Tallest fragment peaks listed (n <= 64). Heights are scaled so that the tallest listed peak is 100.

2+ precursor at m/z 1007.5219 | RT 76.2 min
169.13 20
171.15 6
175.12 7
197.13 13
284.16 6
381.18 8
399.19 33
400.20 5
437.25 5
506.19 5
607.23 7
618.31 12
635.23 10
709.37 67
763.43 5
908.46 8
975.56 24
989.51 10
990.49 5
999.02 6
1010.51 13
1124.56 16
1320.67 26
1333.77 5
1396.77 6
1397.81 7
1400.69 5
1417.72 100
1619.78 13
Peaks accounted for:
175.12  y1
437.25  y3
1010.51  y8
1124.56  y9
1320.67  y11
1417.72  y12
709.37  y12(2+)
1619.78  y14
908.46  y16(2+)
1400.69  y12-17
171.15  a2
999.02  precursor-17(2+)
169.13  VP-28 internal
197.13  VP internal
284.16  PVS internal
399.19  PVSD internal
Ranking:
  VVPVSDPPVNSQQMVYVR - 90%
Chemical formula: C89H144N24O27S | Calculated monoisotopic mass: 2013.0353 Da | Mass error: -3.0 ppm | Cleavages seen: 8 of 17 | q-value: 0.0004 | Protein's organism: Homo sapiens | Observed mass: 2013.029 Da | Order taken from the database: P3-V4, S5-D6, P8-V9, S11-V15, Y16-V17

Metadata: Organism(s): Homo sapiens. Recorded for this sample: material: retinal pigment epithelium, organelle-enriched fraction; clinical group: early AMD (Minnesota Grading System stage 2). For digestion, trypsin was used. Instrument of acquisition: Orbitrap Fusion Lumos.